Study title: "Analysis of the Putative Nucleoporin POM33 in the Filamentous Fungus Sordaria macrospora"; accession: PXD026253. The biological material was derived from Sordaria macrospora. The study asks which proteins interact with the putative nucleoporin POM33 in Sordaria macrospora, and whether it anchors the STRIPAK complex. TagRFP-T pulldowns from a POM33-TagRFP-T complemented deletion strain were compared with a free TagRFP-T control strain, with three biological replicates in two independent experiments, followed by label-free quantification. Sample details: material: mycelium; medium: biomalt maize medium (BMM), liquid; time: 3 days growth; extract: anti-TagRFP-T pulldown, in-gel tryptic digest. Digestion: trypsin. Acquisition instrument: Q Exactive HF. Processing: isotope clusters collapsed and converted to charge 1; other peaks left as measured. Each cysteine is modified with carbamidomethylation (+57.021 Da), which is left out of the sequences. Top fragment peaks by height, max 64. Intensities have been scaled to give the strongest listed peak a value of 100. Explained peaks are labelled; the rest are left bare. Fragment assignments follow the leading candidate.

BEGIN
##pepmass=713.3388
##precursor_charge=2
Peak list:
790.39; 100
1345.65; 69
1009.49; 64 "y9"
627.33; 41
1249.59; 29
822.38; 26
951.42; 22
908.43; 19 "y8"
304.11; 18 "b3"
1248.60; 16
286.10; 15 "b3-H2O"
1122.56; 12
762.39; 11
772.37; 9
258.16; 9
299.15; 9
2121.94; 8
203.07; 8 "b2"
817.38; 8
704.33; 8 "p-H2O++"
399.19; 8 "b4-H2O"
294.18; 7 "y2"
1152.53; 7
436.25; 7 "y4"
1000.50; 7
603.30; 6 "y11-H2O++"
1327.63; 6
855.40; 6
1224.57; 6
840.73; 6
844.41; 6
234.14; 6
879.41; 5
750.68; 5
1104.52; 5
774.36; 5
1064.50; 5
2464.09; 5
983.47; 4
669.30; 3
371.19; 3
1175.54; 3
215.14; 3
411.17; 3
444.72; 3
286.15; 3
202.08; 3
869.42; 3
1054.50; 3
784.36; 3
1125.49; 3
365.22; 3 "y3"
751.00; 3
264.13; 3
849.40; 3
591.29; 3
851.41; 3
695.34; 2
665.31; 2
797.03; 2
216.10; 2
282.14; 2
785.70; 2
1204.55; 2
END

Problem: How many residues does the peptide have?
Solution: 13 amino acid residues.

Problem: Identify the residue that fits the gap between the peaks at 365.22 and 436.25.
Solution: The distance between the peaks is 71.03, which fits the residue mass of alanine (A), 71.04.

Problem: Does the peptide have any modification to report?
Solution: The answer is no.

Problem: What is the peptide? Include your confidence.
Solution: SDTLTDDEIAAFK 99%

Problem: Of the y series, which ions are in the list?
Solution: y2, y3, y4, y8 and y9.